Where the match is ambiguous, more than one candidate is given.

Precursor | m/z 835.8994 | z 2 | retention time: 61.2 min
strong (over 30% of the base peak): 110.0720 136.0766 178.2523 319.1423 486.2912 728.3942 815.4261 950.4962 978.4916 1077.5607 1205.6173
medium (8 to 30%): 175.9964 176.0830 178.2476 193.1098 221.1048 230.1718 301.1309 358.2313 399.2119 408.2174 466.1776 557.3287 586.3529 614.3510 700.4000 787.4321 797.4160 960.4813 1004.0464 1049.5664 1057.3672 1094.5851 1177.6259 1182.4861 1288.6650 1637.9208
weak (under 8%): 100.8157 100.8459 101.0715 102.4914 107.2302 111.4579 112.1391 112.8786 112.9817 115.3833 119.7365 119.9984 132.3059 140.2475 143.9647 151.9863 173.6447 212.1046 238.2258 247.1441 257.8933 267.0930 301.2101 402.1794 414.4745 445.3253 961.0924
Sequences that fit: {"[TMT6plex]-AGQAGNSYVQM[Oxidation]HY": "99%"}
Modified residues: a TMT 6/10/11-plex tag on the N-terminus and oxidation on M11
Formula: C69[13C]4H108N19[15N]O23S
Bond coverage: 11 of 12
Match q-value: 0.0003
Protein: AAA ATPase central domain protein (Dhaf_3309, B8G2H7)
Organism: Desulfitobacterium hafniense
Stretches of unproven order: H12-Y13
Interpreted peaks:
immonium Q: 101.0715
immonium H: 110.0720
immonium Y: 136.0766
whole tag: 230.1718
y2-H2O: 301.1309
b1: 301.2101
y2: 319.1423
b2: 358.2313
y3-CH4SO: 402.1794
y3: 466.1776
b3: 486.2912
b4: 557.3287
a5: 586.3529
b5: 614.3510
a6: 700.4000
b6: 728.3942
a7: 787.4321
b7-H2O: 797.4160
b7: 815.4261
a8: 950.4962
b8-H2O: 960.4813
b8: 978.4916
a9: 1049.5664
b9: 1077.5607
a10: 1177.6259
b10: 1205.6173
b11-CH4SO: 1288.6650

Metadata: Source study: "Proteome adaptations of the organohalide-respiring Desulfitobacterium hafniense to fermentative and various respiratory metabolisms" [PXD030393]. Sample: Desulfitobacterium hafniense DCB-2. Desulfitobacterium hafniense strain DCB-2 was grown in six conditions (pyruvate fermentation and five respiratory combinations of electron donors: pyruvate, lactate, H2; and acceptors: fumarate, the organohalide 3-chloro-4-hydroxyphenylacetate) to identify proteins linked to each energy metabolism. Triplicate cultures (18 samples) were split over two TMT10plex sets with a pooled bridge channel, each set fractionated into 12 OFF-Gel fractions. Cell pellets sonicated, SDS-solubilised, FASP digestion with Lys-C/trypsin, TMT10plex labelling, pooled, OFF-Gel fractionation into 12 fractions; nano RP C18 LC on Orbitrap Fusion Lumos, top-speed DDA with HCD. Recorded for this sample: strain: DCB-2; material: cells; extract: OFF-Gel peptide fraction; fraction: 10. The peptides come from proteins digested with trypsin. Precursors were fragmented using HCD; instrument: Orbitrap Fusion Lumos.